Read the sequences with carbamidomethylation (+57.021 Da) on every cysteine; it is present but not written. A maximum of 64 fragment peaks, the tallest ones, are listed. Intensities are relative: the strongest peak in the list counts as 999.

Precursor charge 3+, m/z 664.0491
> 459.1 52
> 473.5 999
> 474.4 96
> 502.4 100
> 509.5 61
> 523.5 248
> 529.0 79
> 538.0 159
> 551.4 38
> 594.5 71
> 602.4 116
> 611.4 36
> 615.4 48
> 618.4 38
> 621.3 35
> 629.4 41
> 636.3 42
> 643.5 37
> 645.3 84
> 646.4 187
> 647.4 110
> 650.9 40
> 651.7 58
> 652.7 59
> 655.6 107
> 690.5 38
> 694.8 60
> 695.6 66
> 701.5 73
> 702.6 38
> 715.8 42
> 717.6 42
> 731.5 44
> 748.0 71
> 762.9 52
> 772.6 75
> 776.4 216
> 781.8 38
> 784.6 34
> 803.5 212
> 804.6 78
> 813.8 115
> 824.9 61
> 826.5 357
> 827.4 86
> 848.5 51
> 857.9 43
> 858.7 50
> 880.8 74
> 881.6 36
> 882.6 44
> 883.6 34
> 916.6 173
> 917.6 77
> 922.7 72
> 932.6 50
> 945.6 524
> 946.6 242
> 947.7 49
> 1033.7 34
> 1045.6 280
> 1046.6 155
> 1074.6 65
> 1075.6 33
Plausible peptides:
1. GKIYDLLIEPFVNIVEK (prob. 99%)
Chemical formula: C95H152N20O26; Calculated mass: 1989.1187 Da; Intensity explained: 54%; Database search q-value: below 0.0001; Order not shown by the fragments: G1-L6, N13-K17
Peak annotations:
- y5, 602.4
- y6, 701.5
- y7, 848.5
- y8, 945.6
- y8²⁺, 473.5
- y9, 1074.6
- y9²⁺, 538.0
- y11²⁺, 650.9
- b6, 690.5
- b7, 803.5
- b8, 916.6
- b9, 1045.6
- b9²⁺, 523.5
- b11²⁺ or y16³⁺, 645.3
- y6 isotope, 702.6
- b7 isotope, 804.6
- b8 isotope, 917.6
- y8 isotope, 946.6
- b9 isotope, 1046.6
- y9 isotope, 1075.6

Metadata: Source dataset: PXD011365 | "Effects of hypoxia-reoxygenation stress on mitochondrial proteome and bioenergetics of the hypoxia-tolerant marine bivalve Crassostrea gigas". Sample from Magallana gigas. Experimental condition: material: gill mitochondria; extract: phosphoprotein-enriched mitochondrial proteins. Cleaved with trypsin. Fragments were measured at unit resolution, so match them within 0.5 m/z.